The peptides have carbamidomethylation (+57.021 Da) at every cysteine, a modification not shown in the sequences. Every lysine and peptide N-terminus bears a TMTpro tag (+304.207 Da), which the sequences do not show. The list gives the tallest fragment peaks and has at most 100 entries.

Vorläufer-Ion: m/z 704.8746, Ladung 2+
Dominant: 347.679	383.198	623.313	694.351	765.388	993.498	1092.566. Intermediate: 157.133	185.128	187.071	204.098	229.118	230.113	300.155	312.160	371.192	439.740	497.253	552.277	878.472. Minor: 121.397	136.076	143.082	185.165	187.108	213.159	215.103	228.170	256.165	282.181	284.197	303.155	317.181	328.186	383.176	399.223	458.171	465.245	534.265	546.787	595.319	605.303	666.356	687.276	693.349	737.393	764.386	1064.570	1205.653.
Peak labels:
204.098	y2 +AN
317.181	y3 +L
465.245	b1 +C
552.277	b2 +S
623.313	b3 +A
694.351	b4 +A
765.388	b5 +A
878.472	b6 +L
993.498	b7 +D
1092.566	b8 +V
1205.653	b9 +L
187.071	y2-NH3
300.155	y3-NH3
399.223	y4-NH3
534.265	b2-H2O
605.303	b3-H2O
595.319	a3
666.356	a4
737.393	a5
1064.570	a8
143.082	int AA
157.133	int AL-CO
185.128	int AL
185.165	int VL-CO
187.108	int DV-CO
213.159	int VL
215.103	int DV
229.118	int LD
230.113	int SAA
256.165	int AAL
284.197	int VLA
328.186	int LDV
371.192	int AALD
Proposed sequence: CSAAALDVLAN [very high]
Modified residues: only the fixed ones; Bond coverage: 9 of 10; Termini: one end was not made by the enzyme; Order taken from the database: A10-N11

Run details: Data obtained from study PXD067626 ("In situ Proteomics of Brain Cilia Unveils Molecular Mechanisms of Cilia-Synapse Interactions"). Organism(s): Mus musculus. The protein sample was treated with trypsin for digestion. Peptide fragmentation: HCD.